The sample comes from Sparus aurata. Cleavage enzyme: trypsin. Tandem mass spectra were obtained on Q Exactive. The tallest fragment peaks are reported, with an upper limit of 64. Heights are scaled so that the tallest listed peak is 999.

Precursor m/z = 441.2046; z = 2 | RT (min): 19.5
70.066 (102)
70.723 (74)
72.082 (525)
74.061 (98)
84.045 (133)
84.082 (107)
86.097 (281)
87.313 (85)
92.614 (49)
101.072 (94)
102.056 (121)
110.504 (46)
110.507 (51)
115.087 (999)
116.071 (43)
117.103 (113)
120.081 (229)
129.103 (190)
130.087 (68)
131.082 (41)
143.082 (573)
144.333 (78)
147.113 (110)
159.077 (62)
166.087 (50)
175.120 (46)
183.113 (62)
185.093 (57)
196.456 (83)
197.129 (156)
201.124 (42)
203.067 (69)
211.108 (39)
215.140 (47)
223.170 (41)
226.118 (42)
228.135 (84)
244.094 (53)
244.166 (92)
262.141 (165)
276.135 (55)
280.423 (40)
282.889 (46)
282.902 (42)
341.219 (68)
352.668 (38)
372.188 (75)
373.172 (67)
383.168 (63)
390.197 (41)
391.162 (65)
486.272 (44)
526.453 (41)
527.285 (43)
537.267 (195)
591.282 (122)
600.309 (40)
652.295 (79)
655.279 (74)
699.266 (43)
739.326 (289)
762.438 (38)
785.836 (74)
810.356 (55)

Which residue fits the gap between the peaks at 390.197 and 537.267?
The residue mass of phenylalanine (F) is 147.068, which matches the gap of 147.070.

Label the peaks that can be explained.
ion	m/z
y1+ +K	147.113
y2+ +D	262.141
y3+ +Q	390.197
y4+ +F	537.267
y5+ +D	652.295
y6+ +S	739.326
b2+ +AA	143.082
y1-H2O+	129.103
y1-NH3+	130.087
y3-H2O+	372.188
y3-NH3+	373.172
a2+	115.087
internal-AS-CO	131.082
internal-AS	159.077
internal-SD	203.067
internal-QD	244.094
internal-FQ	276.135
internal-DFQ	391.162
imm. Q-NH3	84.045
imm. K-NH3	84.082
imm. Q	101.072
imm. F	120.081

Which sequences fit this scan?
{"AASDFQDK": "very high, 99%"}